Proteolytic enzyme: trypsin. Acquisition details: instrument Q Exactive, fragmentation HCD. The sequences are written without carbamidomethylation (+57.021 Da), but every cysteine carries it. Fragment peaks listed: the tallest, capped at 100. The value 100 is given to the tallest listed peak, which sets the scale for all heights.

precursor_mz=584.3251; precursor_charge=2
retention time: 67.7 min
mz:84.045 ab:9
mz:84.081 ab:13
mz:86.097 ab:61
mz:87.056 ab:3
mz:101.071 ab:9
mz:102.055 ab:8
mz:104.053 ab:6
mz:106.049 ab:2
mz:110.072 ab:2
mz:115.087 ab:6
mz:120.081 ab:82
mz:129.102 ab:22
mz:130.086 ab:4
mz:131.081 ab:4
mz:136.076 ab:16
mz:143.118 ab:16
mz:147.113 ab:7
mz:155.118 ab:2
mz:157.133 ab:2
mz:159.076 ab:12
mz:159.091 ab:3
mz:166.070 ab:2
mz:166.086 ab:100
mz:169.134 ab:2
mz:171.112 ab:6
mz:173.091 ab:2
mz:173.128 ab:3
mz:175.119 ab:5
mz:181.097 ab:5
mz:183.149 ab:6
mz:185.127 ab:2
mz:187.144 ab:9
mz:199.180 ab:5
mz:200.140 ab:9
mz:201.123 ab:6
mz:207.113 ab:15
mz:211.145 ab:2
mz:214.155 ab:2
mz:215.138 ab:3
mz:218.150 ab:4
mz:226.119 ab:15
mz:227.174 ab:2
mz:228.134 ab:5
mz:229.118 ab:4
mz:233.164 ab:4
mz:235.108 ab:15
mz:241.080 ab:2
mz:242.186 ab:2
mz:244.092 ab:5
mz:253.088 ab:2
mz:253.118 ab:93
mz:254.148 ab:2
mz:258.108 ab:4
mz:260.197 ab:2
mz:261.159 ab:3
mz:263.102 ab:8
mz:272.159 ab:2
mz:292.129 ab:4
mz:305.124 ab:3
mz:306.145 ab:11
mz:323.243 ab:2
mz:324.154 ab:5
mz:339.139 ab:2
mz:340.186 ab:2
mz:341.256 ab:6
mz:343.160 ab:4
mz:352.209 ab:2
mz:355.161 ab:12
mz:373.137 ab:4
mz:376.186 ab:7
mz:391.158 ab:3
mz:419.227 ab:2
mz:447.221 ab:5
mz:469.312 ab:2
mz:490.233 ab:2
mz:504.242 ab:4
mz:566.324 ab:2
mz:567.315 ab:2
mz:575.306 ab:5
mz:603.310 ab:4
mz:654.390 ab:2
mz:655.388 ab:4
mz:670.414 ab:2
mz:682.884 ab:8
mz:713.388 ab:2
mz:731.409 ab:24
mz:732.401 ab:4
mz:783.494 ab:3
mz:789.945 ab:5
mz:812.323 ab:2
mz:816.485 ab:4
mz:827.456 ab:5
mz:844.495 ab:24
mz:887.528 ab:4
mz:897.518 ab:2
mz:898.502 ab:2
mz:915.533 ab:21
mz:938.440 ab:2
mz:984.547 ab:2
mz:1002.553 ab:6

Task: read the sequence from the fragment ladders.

Precursor: m/z 584.3251; charge: 2+; neutral mass: 1166.636 Da.

The y-ion series, read from the C-terminus, with a start of 19.018 (water plus a proton):
y1 166.086: +147.068 = F
y2 253.118: +87.032 = S
y3 324.154: +71.036 = A
Intact peptide (MH+) less the final y ion: 843.49 = a stretch of undetermined residues

The b ladder begins at 1.007 (a proton) and is read from the N-terminus:
b2 242.186: +241.179 = tentatively K + L/I, order unknown
b3 341.256: +99.070 = V
b4 469.312: +128.056 = Q
b6 731.409: +262.097 = tentatively D + F, or M + M, order unknown
b7 844.495: +113.086 = L/I
b8 915.533: +71.038 = A
b9 1002.553: +87.020 = S
How far from the last b ion to MH+ minus water? 147.08 = F

The steps fix <gap 241.179>VQ<gap 262.097>LASF, where a mass stands for residues that they leave open. L stands for leucine or isoleucine, which have the same mass.

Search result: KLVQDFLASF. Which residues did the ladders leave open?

241.179 Da is KL, whose residues add up to 241.179.
262.097 Da is DF, whose residues add up to 262.095.
The whole peptide comes to 1166.634 Da, against 1166.636 measured.

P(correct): 99%
Fragment matches: 166.086 y1, 253.118 y2, 324.154 y3, 242.186 b2, 341.256 b3, 469.312 b4, 731.409 b6, 844.495 b7, 915.533 b8, 1002.553 b9, 235.108 y2-18, 306.145 y3-18, 419.227 y4-18, 323.243 b3-18, 566.324 b5-18, 567.315 b5-17, 713.388 b6-18, 827.456 b7-17, 897.518 b8-18, 898.502 b8-17, 984.547 b9-18, 131.081 internal AS-28, 157.133 internal LA-28, 159.076 internal AS, 185.127 internal LA, 200.140 internal VQ-28, 228.134 internal VQ, 233.164 internal FL-28, 244.092 internal QD, 254.148 internal LAS-18, 261.159 internal FL, 263.102 internal DF, 272.159 internal LAS, 343.160 internal VQD, 376.186 internal DFL, 391.158 internal QDF, 447.221 internal DFLA, 490.233 internal VQDF, 504.242 internal QDFL, 84.045 Q-17 immonium, 84.081 K-17 immonium, 86.097 L/I immonium, 101.071 Q immonium, 120.081 F immonium